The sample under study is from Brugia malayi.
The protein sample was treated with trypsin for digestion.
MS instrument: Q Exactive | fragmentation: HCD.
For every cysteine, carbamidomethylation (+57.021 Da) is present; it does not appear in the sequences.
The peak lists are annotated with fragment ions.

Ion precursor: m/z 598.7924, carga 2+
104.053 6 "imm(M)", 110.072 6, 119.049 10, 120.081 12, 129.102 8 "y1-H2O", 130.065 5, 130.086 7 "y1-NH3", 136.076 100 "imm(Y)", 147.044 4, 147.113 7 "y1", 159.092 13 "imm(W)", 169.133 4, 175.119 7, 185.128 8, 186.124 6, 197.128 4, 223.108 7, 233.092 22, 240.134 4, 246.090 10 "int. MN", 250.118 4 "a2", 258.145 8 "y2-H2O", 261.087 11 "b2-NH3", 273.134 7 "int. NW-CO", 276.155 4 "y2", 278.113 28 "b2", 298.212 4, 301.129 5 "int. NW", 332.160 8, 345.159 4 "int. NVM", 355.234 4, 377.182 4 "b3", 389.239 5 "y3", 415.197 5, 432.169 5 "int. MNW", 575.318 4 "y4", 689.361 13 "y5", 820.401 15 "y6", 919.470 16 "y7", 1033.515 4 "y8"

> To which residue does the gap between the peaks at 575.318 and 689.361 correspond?
Difference 114.043, in line with asparagine (N) (residue mass 114.043).

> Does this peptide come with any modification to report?
None to report.

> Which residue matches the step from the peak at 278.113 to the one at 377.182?
The interval measures 99.069 and matches valine (V), residue mass 99.068.

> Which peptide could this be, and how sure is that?
  YNVMNWLEK: 99%